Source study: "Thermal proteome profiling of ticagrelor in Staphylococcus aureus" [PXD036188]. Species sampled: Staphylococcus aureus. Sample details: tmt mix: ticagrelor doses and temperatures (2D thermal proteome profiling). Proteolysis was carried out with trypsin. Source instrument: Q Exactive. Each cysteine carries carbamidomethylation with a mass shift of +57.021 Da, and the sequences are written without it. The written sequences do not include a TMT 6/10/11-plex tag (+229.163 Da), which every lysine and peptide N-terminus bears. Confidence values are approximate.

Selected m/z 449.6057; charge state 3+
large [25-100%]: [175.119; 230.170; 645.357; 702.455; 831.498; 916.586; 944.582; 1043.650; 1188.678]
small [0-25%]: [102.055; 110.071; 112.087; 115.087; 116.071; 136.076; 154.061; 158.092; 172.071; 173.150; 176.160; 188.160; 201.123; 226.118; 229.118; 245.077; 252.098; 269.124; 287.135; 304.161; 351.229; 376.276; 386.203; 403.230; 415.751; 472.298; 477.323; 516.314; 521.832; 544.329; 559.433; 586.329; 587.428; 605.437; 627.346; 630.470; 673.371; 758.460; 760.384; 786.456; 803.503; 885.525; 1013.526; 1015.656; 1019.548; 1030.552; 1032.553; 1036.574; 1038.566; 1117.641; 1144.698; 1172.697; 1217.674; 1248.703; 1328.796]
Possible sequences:
1. KDEIVER (secure)
Theoretical neutral mass: 1345.7971 Da
Precursor mass error: -1.4 ppm
Intensity explained: 71%
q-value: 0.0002
Fragment annotation:
m/z 102.06: immonium E
m/z 112.09: immonium R-NH3
m/z 158.09: y1-NH3
m/z 175.12: y1
m/z 201.12: int. VE-CO
m/z 229.12: int. VE
m/z 230.17: tag ion
m/z 245.08: int. DE
m/z 287.14: y2-NH3
m/z 304.16: y2
m/z 386.20: y3-NH3
m/z 403.23: y3
m/z 516.31: y4
m/z 559.43: a1
m/z 587.43: b1
m/z 627.35: y5-H2O
m/z 645.36: y5
m/z 702.46: b2
m/z 760.38: y6
m/z 803.50: a3
m/z 831.50: b3
m/z 916.59: a4
m/z 944.58: b4
m/z 1015.66: a5
m/z 1043.65: b5
m/z 1144.70: a6
m/z 1172.70: b6